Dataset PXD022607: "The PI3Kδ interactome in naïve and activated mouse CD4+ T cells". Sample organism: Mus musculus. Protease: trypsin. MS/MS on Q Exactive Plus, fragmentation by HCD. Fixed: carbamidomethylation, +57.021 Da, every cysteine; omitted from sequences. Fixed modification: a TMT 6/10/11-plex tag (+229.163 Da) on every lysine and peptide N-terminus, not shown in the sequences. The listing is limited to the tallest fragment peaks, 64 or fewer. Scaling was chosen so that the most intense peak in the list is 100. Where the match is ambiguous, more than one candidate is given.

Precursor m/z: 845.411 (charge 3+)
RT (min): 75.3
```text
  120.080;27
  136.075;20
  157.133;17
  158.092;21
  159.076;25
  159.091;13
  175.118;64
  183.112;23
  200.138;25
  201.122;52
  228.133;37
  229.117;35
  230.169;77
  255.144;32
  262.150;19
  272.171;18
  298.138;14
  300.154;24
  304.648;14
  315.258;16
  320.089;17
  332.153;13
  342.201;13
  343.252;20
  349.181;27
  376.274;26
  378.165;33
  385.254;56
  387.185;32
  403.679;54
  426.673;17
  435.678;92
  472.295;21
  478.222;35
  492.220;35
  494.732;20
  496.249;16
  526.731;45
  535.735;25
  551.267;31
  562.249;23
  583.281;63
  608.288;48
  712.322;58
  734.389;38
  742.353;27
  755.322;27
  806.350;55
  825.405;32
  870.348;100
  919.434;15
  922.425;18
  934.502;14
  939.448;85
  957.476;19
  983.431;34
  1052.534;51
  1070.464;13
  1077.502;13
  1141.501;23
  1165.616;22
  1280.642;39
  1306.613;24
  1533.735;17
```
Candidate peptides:
- SSM(+15.99)GM(+15.99)DISAIDLINIESFSSR [high, 99%]
Mods: oxidation on M3 and oxidation on M5 | Formula: C103[13C]4H177N26[15N]O39S2 | Explained intensity: 62% | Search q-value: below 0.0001 | From protein: Nucleolar protein 56 (Nop56, Q9D6Z1) | Residues: 250-270 | Protein's organism: Mus musculus | Stretches of unproven order: S1-M3
Ions assigned: 120.08 imm(F), 158.09 y1-NH3, 159.08 internal SA, 175.12 y1, 183.11 internal IS-H2O, 200.14 internal IN-CO, 201.12 internal IS, 228.13 internal IN, 229.12 internal DI, 230.17 cleaved tag, 262.15 y2, 300.15 internal AID, 320.09 internal GM(+15.99)D, 332.15 y3-NH3, 342.20 internal IDL, 349.18 y3, 387.19 internal DISA, 496.25 y4, 551.27 b3, 583.28 y5, 608.29 b4, 712.32 y6, 755.32 b5, 806.35 b6-CH4SO, 825.41 y7, 870.35 b6, 919.43 b7-CH4SO, 922.43 y8-NH3, 939.45 y8, 983.43 b7, 1052.53 y9, 1070.46 b8, 1077.50 b9-CH4SO, 1141.50 b9, 1165.62 y10, 1280.64 y11